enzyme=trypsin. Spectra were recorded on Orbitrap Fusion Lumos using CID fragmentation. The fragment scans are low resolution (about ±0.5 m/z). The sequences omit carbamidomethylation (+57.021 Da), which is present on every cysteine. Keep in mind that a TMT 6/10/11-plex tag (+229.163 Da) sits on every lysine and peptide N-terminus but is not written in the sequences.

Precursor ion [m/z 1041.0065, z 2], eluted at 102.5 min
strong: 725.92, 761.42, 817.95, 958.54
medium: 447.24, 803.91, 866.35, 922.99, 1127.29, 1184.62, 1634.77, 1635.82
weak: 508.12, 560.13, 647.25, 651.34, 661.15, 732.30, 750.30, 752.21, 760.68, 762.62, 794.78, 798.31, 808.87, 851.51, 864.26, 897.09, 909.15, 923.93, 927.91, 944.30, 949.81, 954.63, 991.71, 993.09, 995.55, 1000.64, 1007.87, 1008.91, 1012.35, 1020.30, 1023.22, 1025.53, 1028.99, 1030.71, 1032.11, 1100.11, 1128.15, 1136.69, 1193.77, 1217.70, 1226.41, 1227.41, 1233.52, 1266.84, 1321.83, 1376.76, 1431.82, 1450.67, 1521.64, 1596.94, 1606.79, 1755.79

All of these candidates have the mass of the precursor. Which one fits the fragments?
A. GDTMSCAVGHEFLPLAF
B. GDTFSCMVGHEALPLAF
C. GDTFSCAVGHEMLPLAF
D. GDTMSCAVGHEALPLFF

Selected: B, GDTFSCMVGHEALPLAF.

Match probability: 99%
Interpreted peaks: 447.24 [y4], 725.92 [b11^2], 761.42 [b12^2], 817.95 [b13^2], 866.35 [b14^2], 922.99 [b15^2], 954.63 [y9], 958.54 [b16^2], 1032.11 [parent-H2O^2], 1184.62 [y11], 1431.82 [y13], 1450.67 [b11], 1521.64 [b12], 1634.77 [b13], 1635.82 [b13 13C]